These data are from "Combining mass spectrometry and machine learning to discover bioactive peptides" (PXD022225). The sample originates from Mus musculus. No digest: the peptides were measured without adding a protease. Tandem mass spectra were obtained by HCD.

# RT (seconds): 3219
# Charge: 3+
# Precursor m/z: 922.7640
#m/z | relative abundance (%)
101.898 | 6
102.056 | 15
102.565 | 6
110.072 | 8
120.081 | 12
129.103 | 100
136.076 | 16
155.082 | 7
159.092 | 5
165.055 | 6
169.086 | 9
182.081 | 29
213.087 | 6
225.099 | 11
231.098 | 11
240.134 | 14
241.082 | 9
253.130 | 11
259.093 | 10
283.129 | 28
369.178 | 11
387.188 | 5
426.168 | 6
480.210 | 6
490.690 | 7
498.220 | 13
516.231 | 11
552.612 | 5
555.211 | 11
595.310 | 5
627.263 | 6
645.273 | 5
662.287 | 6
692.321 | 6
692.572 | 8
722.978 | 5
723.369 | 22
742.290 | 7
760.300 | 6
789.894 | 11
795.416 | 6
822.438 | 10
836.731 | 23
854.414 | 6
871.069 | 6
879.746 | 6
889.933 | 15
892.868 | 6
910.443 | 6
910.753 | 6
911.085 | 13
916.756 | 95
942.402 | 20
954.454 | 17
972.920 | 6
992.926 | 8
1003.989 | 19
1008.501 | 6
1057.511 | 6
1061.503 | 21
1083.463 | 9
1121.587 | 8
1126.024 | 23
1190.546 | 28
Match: EEKEEDVEAEERGDLGEVGAWRPH
Confidence: confident
Modifications: none | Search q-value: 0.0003 | Source protein: Pro-thyrotropin-releasing hormone (Trh, Q62361) | Protein positions: 83-106 | Organism: Mus musculus | Observed mass: 2765.270 Da | Stretches of unproven order: E11-D14, G16-E17, G19-A20, W21-R22, P23-H24
Explained peaks:
102.06  a1
110.07  Imm-H
159.09  Imm-W
231.10  a2
241.08  b2-H2O
253.13  y2
259.09  b2
369.18  b3-H2O
387.19  b3
498.22  b4-H2O
516.23  b4
595.31  y4
627.26  b5-H2O
645.27  b5
723.37  y6
742.29  b6-H2O
760.30  b6
789.89  y14^2+
822.44  y7
836.73  y22^3+
854.41  y15^2+
879.75  y23^3+
889.93  y16^2+
916.76  prec-H2O^3+
954.45  y17^2+
972.92  b17^2+
1003.99  y18^2+
1008.50  y9
1061.50  y19^2+
1121.59  y10
1126.02  y20^2+
1190.55  y21^2+